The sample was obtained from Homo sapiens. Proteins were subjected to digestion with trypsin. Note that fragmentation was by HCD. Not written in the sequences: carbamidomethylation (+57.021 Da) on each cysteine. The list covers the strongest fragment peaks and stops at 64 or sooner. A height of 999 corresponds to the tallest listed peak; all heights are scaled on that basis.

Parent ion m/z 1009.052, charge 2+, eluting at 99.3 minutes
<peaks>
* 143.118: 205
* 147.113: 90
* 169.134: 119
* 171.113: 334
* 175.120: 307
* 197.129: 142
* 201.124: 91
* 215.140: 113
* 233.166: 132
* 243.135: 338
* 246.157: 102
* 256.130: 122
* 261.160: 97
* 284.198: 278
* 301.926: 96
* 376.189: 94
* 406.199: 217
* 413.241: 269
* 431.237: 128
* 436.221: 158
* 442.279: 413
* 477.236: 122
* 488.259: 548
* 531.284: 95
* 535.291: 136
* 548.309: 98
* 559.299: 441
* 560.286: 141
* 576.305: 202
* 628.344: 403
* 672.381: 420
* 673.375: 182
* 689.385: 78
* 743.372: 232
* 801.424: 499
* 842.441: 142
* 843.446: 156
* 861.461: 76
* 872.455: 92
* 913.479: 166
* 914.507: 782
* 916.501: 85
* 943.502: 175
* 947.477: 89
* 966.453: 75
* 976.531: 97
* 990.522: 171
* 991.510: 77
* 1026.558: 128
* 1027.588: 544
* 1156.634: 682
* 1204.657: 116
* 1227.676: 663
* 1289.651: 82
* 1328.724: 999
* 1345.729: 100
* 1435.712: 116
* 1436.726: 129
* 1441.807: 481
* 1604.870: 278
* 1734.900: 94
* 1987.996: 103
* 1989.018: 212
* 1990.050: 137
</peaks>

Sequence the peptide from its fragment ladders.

Taking the precursor at m/z 1009.052 with its charge of 2+, we get a neutral mass of 2016.089 Da.

Stepping through the y ions from the C-terminus, beginning from water plus a proton (19.018):
y1 175.120: +156.102 = R
y2 246.157: +71.037 = A
y4 431.237: +185.080 = a gap that could be A + N, or G + Q
y5 488.259: +57.022 = G
y6 559.299: +71.040 = A
y7 672.381: +113.082 = L/I
y8 801.424: +129.043 = E
y9 914.507: +113.083 = L/I
y10 1027.588: +113.081 = L/I
y11 1156.634: +129.046 = E
y12 1227.676: +71.042 = A
y13 1328.724: +101.048 = T
y14 1441.807: +113.083 = L/I
y15 1604.870: +163.063 = Y
The last y ion falls 412.23 short of MH+, which corresponds to a gap (residues unknown)

From the N-terminus, the b series, with one proton (1.007) as its origin:
b2 171.113: +170.106 = a gap that could be A + V, or G + L/I
b3 284.198: +113.085 = L/I
b4 413.241: +129.043 = E
b5 576.305: +163.064 = Y
b6 689.385: +113.080 = L/I
b(n) 990.522: +301.137 = a gap (residues unknown)
b(n) 1345.729: +355.207 = a gap (residues unknown)

Putting the steps together: [gap 170.106]LEYLTAELLELAG[gap 185.080]AR. This is not a full sequence. Leu and Ile weigh the same, so both are written L.

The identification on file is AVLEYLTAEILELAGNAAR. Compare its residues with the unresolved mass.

AV weighs 170.106, for the gap of 170.106.
NA weighs 185.080, for the gap of 185.080.
Calculated mass 2016.089 Da; observed 2016.089 Da.

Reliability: very high
Labelled peaks: a2 (143.118), b2 (171.113), y1 (175.120), internal LT-H2O (197.129), internal LT (215.140), internal LE (243.135), y2 (246.157), b3 (284.198), internal LEY (406.199), b4 (413.241), y4 (431.237), y5 (488.259), a5 (548.309), y6 (559.299), b5 (576.305), y7 (672.381), b6 (689.385), y8 (801.424), y9 (914.507), b9 (990.522), y10 (1027.588), y11 (1156.634), y12 (1227.676), y13 (1328.724), b12 (1345.729), y14 (1441.807), y15 (1604.870)